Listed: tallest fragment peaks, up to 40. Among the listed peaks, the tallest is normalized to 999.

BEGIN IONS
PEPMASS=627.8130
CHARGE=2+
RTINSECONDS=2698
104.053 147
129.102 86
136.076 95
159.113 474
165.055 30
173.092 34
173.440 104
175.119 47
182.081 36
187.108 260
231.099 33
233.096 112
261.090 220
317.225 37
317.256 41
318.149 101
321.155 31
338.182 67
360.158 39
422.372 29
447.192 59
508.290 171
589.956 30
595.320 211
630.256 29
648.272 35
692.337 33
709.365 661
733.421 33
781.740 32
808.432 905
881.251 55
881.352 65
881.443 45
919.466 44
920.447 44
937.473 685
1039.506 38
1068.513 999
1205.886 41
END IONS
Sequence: SVMEVNSGIYR
Confidence: very high
PTMs: none
Calculated monoisotopic mass: 1253.6074 Da
Error: +3.2 ppm
Explained intensity: 87%
Bonds covered: 8 of 10
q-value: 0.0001
Source protein: Heat shock 70 kDa protein 14 (HSPA14, Q0VDF9)
Precursor neutral mass: 1253.611 Da
Identified fragments:
104.053	imm(M)
136.076	imm(Y)
159.113	a2
175.119	y1
187.108	b2
233.096	internal ME-CO
261.090	internal ME
318.149	b3
321.155	y2-NH3
338.182	y2
360.158	internal VME
447.192	b4
508.290	y4
595.320	y5
692.337	y6-NH3
709.365	y6
808.432	y7
919.466	y8-H2O
920.447	y8-NH3
937.473	y8
1068.513	y9

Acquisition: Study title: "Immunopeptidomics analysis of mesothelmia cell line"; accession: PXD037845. The sample material stems from Homo sapiens. Undigested sample; no protease applied. The instrument in this experiment was Orbitrap Fusion.